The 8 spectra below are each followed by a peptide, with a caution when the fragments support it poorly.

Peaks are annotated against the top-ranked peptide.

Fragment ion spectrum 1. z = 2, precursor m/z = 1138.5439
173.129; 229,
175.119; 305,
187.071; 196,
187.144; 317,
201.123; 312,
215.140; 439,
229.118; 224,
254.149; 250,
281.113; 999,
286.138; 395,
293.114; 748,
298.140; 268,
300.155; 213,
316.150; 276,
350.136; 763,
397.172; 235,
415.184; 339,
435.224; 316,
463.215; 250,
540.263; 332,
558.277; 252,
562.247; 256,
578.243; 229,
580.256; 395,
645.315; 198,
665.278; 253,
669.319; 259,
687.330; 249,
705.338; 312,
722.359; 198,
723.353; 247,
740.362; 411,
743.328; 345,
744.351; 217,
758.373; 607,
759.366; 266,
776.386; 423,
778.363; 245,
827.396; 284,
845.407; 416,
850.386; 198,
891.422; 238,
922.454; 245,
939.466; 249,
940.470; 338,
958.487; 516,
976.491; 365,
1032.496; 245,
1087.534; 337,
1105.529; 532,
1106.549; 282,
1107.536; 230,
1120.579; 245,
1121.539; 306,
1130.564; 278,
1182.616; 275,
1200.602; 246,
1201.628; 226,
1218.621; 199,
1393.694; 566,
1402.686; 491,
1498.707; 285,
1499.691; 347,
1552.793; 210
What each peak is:
ion	m/z
y2+	281.11
y5+	580.26
y6+	743.33
b2+	215.14
b7+	705.34
b8+	776.39
b10+	976.49
b11+	1105.53
b12+	1218.62
y5-H2O+	562.25
b7-H2O+	687.33
b8-H2O+	758.37
b8-NH3+	759.37
b9-H2O+	845.41
b10-H2O+	958.49
b11-H2O+	1087.53
b12-H2O+	1200.60
b14-H2O+	1402.69
a2+	187.14
internal GID	286.14
internal IDS-H2O	298.14
internal EGI	300.16
internal IDS	316.15
internal YEG	350.14
internal EGID	415.18
internal LYEG	463.22
Rank 1: TLSSSTQASIEIDSLYEGIDF
Reliability: high, 90%
Other candidates: nothing close

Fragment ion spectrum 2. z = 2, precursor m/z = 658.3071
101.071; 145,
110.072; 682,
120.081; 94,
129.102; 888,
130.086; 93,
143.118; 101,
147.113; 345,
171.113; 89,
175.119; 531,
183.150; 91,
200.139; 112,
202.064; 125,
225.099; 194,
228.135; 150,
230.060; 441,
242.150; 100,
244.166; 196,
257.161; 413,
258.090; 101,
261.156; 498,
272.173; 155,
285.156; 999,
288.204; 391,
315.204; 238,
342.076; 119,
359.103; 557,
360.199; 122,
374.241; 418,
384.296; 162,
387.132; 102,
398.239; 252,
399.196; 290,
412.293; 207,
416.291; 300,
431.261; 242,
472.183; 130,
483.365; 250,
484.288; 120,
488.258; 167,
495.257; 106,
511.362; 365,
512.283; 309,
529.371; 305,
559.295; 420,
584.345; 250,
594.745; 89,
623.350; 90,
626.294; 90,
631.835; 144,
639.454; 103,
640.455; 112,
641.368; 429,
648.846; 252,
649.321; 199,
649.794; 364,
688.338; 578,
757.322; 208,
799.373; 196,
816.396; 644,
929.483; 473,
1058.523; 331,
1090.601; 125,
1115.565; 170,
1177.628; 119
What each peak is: no ion series assigned
Rank 1: unknown

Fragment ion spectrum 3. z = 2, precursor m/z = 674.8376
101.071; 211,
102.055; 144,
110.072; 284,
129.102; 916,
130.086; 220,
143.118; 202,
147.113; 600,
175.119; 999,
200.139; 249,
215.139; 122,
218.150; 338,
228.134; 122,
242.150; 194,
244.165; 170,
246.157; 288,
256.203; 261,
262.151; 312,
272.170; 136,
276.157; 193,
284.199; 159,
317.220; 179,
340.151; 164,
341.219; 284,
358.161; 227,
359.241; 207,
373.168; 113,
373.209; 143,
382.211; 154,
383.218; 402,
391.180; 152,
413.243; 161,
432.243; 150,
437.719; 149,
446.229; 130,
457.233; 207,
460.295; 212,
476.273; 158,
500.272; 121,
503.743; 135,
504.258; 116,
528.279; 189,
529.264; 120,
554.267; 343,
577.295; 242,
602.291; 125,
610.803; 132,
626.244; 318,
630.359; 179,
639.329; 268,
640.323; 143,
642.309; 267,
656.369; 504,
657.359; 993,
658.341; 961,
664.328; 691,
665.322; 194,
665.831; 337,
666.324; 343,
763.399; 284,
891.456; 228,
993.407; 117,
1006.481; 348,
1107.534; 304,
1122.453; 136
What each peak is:
ion	m/z
y1+	175.12
y2+	246.16
y3+	383.22
y4+	577.30
y5+	664.33
y6+	763.40
y7+	891.46
y7++	446.23
y8+	1006.48
y8++	503.74
y9+	1107.53
y9++	554.27
y10++	610.80
y11++	639.33
b3+	242.15
y7-NH3++	437.72
y10-NH3++	602.29
a2+	101.07
prec-H2O++	665.83
prec-NH3++	666.32
imm H	110.07
Rank 1: AGLTDQVSH[Carbamidomethyl]HAR
Reliability: moderate, 70%
Other candidates: something else - very low, 30%

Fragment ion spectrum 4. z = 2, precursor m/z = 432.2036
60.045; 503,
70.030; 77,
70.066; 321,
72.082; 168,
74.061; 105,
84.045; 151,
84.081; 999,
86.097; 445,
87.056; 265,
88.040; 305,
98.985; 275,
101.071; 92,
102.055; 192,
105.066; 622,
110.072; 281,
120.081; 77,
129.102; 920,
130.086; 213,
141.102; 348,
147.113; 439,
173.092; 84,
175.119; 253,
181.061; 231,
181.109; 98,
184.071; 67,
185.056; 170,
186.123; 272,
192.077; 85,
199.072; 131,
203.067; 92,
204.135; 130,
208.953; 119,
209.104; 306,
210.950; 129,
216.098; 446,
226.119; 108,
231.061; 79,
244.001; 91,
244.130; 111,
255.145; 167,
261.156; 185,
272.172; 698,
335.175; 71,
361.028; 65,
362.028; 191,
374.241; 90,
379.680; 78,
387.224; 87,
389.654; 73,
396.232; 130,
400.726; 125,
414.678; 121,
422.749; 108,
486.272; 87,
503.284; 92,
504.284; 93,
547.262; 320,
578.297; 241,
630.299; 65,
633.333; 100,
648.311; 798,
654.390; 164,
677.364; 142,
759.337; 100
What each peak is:
ion	m/z
y1+	175.12
y2+	272.17
y4+	547.26
y5+	648.31
b2+	216.10
y2-NH3+	255.15
y5-H2O+	630.30
y6-NH3+	759.34
y6-H2O++	379.68
b2-NH3+	199.07
a1+	60.05
imm P	70.07
imm T	74.06
imm Q-NH3	84.05
imm Q	101.07
Rank 1: SQTGW[Dioxidation]PR
Reliability: high, 85%
Other candidates: something else - very low, 15%

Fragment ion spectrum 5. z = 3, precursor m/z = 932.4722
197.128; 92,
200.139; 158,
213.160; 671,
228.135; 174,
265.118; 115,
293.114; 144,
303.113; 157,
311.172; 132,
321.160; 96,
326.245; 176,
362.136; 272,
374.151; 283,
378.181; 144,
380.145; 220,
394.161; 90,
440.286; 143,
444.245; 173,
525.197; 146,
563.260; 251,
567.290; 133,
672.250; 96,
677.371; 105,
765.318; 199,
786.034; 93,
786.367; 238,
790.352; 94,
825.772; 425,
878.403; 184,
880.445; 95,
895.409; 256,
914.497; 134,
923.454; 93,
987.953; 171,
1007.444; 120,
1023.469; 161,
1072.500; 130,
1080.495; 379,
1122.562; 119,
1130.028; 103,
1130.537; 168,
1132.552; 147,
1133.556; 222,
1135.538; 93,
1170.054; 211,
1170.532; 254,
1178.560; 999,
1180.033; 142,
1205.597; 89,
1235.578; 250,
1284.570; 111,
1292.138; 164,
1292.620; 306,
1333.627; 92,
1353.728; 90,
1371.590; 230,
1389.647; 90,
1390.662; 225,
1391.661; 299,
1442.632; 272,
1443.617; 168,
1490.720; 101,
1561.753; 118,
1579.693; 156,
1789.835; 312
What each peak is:
ion	m/z
y2+	321.16
y3+	378.18
y5+	563.26
y7+	765.32
y8+	878.40
y9+	1007.44
y10+	1170.53
y11+	1284.57
y12+	1371.59
y13+	1442.63
y14+	1579.69
y14++	790.35
y16+	1789.84
y16++	895.41
y18++	987.95
y19++	1023.47
y20++	1080.50
y21++	1130.03
y22++	1178.56
y23++	1235.58
y24++	1292.14
b2+	213.16
b3+	326.25
b4+	440.29
y22-NH3++	1170.05
internal PV	197.13
internal LN-CO	200.14
internal LN	228.14
internal YE-CO	265.12
internal YE	293.11
internal AGC[Propionamide]	303.11
internal NPV	311.17
internal PVNAGQ	567.29
y21++ isotope	1130.54
Rank 1: VILNPVNAGQPLHASNYELSDNAGC[Propionamide]K
Reliability: moderate, 75%
Other candidates: something else - very low, 25%

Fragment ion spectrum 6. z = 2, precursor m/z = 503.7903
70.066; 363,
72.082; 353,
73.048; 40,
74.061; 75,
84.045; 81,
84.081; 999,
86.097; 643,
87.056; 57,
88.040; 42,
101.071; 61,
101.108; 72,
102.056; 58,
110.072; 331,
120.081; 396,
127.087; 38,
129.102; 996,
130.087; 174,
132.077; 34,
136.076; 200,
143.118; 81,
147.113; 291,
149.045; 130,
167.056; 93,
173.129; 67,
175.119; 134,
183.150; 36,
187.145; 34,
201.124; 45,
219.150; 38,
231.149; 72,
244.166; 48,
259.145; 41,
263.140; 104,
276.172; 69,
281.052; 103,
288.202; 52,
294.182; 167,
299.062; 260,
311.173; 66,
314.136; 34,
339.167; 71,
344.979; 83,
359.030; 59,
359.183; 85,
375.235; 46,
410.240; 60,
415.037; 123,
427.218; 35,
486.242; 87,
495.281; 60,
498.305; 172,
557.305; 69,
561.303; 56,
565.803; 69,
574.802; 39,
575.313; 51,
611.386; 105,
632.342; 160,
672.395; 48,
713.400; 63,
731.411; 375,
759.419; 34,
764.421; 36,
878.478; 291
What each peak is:
ion	m/z
y1+	147.11
y2+	294.18
y5+	561.30
y6+	632.34
y7+	731.41
y8+	878.48
b2+	276.17
b7+	713.40
y1-H2O+	129.10
y1-NH3+	130.09
b2-NH3+	259.15
a1+	101.11
prec-NH3++	495.28
internal AD[Dehydrated]GI	339.17
imm V	72.08
imm K-NH3	84.08
imm L/I	86.10
imm F	120.08
Rank 1: KFVAD[Dehydrated]GIFK
Reliability: high, 85%
Other candidates: something else - very low, 15%

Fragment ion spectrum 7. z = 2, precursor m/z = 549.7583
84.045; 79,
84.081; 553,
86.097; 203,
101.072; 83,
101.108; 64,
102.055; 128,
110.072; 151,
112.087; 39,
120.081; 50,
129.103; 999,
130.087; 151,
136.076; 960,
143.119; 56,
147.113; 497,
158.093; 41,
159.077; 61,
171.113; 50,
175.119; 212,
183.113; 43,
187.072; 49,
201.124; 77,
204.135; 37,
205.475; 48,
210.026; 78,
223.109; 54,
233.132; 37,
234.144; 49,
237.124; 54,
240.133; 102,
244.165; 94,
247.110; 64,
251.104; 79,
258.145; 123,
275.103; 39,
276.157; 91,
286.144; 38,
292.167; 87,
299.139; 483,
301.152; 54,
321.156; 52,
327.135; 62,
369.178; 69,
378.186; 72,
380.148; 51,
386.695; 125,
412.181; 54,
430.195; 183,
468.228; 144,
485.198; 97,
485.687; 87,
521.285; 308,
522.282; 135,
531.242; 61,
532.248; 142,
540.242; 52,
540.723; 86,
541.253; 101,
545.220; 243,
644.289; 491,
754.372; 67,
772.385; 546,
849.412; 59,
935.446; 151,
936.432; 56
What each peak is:
ion	m/z
y1+	147.11
y2+	204.14
y3+	301.15
y4+	430.20
y5+	545.22
y6+	644.29
y7+	772.39
y7++	386.70
y8+	935.45
y8++	468.23
b2+	327.14
y1-H2O+	129.10
y1-NH3+	130.09
y4-H2O+	412.18
y7-H2O+	754.37
y7-NH3++	378.19
a2+	299.14
prec-NH3++	541.25
internal YK	292.17
imm E-H2O	84.05
imm K-NH3	84.08
imm K	101.11
imm E	102.06
imm Y	136.08
Rank 1: YYKVDEN[Ammonia-loss]GK
Reliability: moderate, 75%
Other candidates: something else - very low, 25%

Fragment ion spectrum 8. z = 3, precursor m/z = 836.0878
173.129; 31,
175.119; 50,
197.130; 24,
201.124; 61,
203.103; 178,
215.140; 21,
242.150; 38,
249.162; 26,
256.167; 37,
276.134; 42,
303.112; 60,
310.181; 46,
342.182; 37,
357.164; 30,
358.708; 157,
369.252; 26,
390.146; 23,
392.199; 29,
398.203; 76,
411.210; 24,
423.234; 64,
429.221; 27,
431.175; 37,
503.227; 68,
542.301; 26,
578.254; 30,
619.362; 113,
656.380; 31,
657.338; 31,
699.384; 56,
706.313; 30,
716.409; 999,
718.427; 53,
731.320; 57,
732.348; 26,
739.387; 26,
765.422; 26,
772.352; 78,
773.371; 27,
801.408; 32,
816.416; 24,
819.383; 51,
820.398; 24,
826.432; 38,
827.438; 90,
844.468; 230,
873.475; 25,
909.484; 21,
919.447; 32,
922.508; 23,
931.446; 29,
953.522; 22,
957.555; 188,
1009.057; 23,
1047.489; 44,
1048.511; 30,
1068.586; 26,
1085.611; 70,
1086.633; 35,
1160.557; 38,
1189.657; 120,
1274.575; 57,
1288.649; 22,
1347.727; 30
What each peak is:
ion	m/z
y1+	175.12
y3+	423.23
y5+	619.36
y5++	310.18
y6+	716.41
y6++	358.71
y7+	844.47
y8+	957.56
y9+	1085.61
b2+	201.12
b4+	503.23
b6+	731.32
b8+	931.45
b11+	1274.58
y6-NH3+	699.38
y7-NH3+	827.44
y9-NH3+	1068.59
b3-H2O+	357.16
a2+	173.13
internal PV	197.13
internal QL	242.15
internal FQ	276.13
internal C[Propionamide]Q	303.11
internal PML	342.18
internal SC[Propionamide]Q	390.15
internal SLDD	431.18
internal PMLSL	542.30
Rank 1: LSC[Propionamide]QPMLSLDDFQLQPPVTFR
Reliability: moderate, 75%
Other candidates: something else - very low, 25%

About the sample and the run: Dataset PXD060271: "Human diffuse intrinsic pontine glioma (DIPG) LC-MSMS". The biological material was derived from Homo sapiens. Sample conditions: material: cells; extract: anti-Flag immunoprecipitation. The proteins had been digested by trypsin. Data were collected with HCD fragmentation on Q Exactive HF.